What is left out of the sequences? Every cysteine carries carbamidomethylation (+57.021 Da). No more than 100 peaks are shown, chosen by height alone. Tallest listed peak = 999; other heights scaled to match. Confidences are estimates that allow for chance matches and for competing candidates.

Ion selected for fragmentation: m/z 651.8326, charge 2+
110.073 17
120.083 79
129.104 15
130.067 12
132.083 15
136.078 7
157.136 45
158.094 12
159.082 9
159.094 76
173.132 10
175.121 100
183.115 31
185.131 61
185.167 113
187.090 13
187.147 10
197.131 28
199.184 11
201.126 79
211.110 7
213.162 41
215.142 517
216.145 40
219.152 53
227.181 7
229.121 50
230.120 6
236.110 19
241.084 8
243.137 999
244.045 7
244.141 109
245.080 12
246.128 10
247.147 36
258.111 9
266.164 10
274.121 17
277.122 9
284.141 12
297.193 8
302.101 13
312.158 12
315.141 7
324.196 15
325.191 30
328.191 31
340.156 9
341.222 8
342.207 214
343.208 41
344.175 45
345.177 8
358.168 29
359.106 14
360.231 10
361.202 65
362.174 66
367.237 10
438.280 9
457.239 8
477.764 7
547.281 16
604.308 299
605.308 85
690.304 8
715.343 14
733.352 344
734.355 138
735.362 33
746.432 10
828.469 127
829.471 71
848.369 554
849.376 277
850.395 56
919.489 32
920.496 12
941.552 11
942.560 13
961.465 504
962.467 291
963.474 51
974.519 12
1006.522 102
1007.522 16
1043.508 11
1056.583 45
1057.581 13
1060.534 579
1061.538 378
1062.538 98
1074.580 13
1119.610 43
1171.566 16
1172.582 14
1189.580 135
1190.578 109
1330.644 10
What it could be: {"IEVIDEGWWR": "firm"}
Mods: none
Elemental formula: C61H87N15O17
Calculated monoisotopic mass: 1301.6404 Da
Cleavages seen: 8 of 9
Order not fixed by the main ion series: I4-D5
Explained peaks: 158.094 is y1-NH3, 159.094 is immonium W, 175.121 is y1, 185.167 is VI-CO internal, 201.126 is EV-CO internal, 211.110 is EV-H2O internal, 213.162 is VI internal, 215.142 is a2, 216.145 is a2 iso1, 229.121 is EV internal, 243.137 is b2, 244.141 is b2 iso1, 245.080 is DE internal, 302.101 is DEG internal, 324.196 is b3-H2O, 328.191 is VID internal, 340.156 is IDE-H2O internal, 342.207 is b3, 343.208 is b3 iso1, 344.175 is y2-NH3, 345.177 is y2-NH3 iso1, 358.168 is IDE internal, 361.202 is y2, 547.281 is y3, 604.308 is y4, 605.308 is y4 iso1, 715.343 is y5-H2O, 733.352 is y5, 734.355 is y5 iso1, 735.362 is y5 iso2, 961.465 is y7, 962.467 is y7 iso1, 963.474 is y7 iso2, 1043.508 is y8-NH3, 1060.534 is y8, 1061.538 is y8 iso1, 1062.538 is y8 iso2, 1171.566 is y9-H2O, 1189.580 is y9, 1190.578 is y9 iso1

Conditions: This sample is of Homo sapiens origin. MS2 fragmentation method: HCD.